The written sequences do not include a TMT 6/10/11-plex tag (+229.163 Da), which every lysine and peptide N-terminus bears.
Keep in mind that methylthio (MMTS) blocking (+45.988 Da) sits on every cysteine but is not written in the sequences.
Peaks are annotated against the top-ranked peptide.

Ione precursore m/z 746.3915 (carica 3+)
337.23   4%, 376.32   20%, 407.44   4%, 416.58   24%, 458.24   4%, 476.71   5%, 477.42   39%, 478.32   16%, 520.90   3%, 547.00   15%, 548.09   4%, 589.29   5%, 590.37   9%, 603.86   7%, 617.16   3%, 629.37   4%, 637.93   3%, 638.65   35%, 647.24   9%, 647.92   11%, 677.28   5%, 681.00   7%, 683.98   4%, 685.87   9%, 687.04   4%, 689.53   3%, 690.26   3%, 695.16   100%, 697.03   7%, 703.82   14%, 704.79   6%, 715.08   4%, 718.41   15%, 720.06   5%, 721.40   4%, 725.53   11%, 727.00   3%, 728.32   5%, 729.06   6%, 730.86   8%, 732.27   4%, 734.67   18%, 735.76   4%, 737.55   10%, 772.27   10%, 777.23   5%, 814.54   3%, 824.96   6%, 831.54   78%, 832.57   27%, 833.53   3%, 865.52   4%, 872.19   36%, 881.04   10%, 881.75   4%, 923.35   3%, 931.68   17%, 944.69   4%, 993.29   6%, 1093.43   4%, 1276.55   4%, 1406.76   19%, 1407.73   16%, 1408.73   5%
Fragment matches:
y1+ +K	376.32
y2+ +T	477.42
y3+ +I	590.37
y5+ +GS	734.67
y6+ +P	831.54
y6++	416.58
y7+ +L	944.69
b2+ +DI	458.24
b5+ +CEE	865.52
b7++ +QV	547.00
b8++ +N	603.86
b9++ +S	647.24
b10+ +L	1406.76
b10++	703.82
b14++	881.04
b15++ +T	931.68
y6-NH3+	814.54
b3-H2O+	589.29
b4-H2O+	718.41
b9-H2O++	638.65
b10-H2O++	695.16
b14-H2O++	872.19
y2+ isotope	478.32
y5+ isotope	735.76
y6+ isotope	832.57
b10+ isotope	1407.73
Assignment: DICEEQVNSLPGSITK
Reliability: 0.99
Mods: only the fixed ones
Precursor mass error: +1.9 ppm
Explained intensity: 73%

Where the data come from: The biological material was derived from Homo sapiens. Enzyme used for proteolysis: trypsin. For these measurements the instrument was Orbitrap Fusion Lumos and fragmentation was done by CID. Fragment masses are of low resolution, good to about 0.5 m/z.